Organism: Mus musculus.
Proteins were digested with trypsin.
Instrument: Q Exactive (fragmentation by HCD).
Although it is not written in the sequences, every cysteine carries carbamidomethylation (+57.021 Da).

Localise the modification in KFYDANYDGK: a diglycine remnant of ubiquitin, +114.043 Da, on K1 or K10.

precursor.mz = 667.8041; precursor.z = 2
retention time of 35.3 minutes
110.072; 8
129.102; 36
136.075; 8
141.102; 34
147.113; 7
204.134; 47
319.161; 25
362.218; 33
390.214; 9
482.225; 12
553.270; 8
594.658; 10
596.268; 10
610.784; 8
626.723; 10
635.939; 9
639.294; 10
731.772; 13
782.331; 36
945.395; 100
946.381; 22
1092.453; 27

Site = K1; peptide = K[+114.0429]FYDANYDGK. With the modification on K1 there is a fit to y2 at 204.134, y7 at 782.331 and y8 at 945.395; with it on K10 there is not.

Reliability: near certain
Assignments: 129.102 [y1-H2O], 136.075 [Imm-Y], 147.113 [y1], 204.134 [y2], 319.161 [y3], 362.218 [a2], 390.214 [b2], 482.225 [y4], 596.268 [y5], 782.331 [y7], 945.395 [y8]